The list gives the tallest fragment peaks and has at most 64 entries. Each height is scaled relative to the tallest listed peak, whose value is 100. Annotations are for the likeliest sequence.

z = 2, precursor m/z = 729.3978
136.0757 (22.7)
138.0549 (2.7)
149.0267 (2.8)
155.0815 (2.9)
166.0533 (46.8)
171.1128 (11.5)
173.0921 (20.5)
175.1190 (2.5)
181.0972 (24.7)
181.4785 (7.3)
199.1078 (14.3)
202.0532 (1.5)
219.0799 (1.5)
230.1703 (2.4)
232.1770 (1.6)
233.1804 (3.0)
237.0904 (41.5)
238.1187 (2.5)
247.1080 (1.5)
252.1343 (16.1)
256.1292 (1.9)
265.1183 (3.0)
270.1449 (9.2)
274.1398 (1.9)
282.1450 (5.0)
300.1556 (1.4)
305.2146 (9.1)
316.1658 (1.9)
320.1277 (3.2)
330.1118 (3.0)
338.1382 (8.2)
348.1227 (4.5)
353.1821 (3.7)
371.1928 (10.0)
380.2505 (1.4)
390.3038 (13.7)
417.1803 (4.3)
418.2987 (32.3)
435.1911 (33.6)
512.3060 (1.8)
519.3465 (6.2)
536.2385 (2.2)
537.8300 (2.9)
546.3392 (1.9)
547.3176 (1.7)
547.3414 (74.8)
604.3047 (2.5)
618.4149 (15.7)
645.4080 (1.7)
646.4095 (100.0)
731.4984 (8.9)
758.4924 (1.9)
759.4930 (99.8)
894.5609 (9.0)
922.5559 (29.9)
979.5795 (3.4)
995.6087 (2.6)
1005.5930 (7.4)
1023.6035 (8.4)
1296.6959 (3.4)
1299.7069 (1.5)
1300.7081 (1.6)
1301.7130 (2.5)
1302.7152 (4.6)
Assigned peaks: Imm-Y at 136.0757; y1 at 166.0533; TP-CO internal at 171.1128; y2-CH4SO at 173.0921; TP-H2O internal at 181.0972; TP internal at 199.1078; y2-H2O at 219.0799; y2 at 237.0904; YT-H2O internal at 247.1080; PTA-H2O internal at 252.1343; YT internal at 265.1183; PTA internal at 270.1449; y3-CH4SO at 274.1398; TPT-H2O internal at 282.1450; TPT internal at 300.1556; whole tag at 305.2146; y3-H2O at 320.1277; y3 at 338.1382; y4-CH4SO at 371.1928; a1 at 390.3038; y4-H2O at 417.1803; b1 at 418.2987; y4 at 435.1911; a2 at 519.3465; y5 at 536.2385; b2 at 547.3414; a3 at 618.4149; b3 at 646.4095; a4 at 731.4984; b4 at 759.4930; a5 at 894.5609; b5 at 922.5559; a6 at 995.6087; b6-H2O at 1005.5930; b6 at 1023.6035
Candidate sequences:
- (+304.21)-IEVLYTPTAM(+15.99)	0.99
Molecular formula: C60[13C]7H109N11[15N]2O20S; Cleavages seen: 9 of 9; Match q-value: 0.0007; Peptide ends: one end was not made by the enzyme; Residues the ladder does not order: none

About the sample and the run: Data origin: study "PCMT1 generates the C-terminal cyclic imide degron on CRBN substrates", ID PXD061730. Organisms in this study: Homo sapiens and Mus musculus. Sample details: run type: fraction series; material: hippocampus; tmt channels: wild type and Crbn knockout mice (4 each); fraction: 14. Proteins were digested with trypsin. Fragment spectra were generated by HCD and measured on Orbitrap Eclipse.